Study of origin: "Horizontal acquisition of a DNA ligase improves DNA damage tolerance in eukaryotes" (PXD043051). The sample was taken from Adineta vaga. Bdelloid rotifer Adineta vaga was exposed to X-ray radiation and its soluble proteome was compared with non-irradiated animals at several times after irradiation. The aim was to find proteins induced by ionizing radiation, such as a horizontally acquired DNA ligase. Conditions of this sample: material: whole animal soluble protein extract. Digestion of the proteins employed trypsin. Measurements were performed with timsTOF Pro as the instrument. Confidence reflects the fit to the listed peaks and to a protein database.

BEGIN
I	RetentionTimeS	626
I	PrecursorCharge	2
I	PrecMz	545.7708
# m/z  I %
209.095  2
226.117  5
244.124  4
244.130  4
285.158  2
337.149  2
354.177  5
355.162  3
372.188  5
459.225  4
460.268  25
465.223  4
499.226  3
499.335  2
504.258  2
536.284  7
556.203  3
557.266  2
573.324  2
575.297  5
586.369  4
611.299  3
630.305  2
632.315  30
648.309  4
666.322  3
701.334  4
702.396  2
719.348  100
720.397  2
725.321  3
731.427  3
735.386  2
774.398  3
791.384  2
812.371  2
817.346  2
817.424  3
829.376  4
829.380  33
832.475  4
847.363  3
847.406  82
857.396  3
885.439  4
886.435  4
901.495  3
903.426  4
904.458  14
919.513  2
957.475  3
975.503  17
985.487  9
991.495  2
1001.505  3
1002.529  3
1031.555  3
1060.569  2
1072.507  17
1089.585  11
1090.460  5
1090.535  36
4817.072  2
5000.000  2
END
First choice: DKQSGDWVR [very strong, 99%]
Modified residues: none | Calculated monoisotopic mass: 1089.5203 Da | Error: +6.2 ppm | Matched intensity: 61% | Neutral mass: 1089.527 Da | Order taken from the database: V8-R9
Fragment matches:
| m/z | ion |
|---|---|
| 226.117 | b2-H2O |
| 244.130 | b2 |
| 354.177 | b3-H2O |
| 355.162 | b3-NH3 |
| 372.188 | b3 |
| 459.225 | b4 |
| 460.268 | y3 |
| 575.297 | y4 |
| 632.315 | y5 |
| 701.334 | y6-H2O |
| 719.348 | y6 |
| 817.346 | b7 |
| 847.406 | y7 |
| 975.503 | y8 |
| 1090.535 | prec |